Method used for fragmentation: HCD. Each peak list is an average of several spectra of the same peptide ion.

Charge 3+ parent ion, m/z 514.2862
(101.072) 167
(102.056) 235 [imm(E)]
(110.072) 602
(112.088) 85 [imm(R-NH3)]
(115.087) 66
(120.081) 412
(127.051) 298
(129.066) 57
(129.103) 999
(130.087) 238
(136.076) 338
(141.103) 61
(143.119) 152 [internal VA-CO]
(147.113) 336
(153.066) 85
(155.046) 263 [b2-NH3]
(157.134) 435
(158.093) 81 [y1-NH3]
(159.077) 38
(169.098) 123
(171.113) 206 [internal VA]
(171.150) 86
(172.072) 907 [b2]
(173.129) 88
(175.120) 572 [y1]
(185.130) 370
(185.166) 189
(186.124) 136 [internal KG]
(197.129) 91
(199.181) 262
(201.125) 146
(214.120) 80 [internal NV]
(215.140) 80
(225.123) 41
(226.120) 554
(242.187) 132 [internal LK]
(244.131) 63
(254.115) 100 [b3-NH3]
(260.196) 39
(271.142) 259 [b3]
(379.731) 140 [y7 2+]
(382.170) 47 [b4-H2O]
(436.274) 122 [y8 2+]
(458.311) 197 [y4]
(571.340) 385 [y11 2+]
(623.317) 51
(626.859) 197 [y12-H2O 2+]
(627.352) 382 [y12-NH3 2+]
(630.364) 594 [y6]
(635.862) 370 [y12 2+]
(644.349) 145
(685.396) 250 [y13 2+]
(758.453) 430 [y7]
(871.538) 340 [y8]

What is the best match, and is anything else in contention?
1. GNVENGVLKGDLVAR: firm

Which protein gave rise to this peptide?
D-alanyl-D-alanine carboxypeptidase DacB (dacB, P24228), residues 90 to 104.

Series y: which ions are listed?
y1, y4, y6, y7, y8, y11, y12 and y13.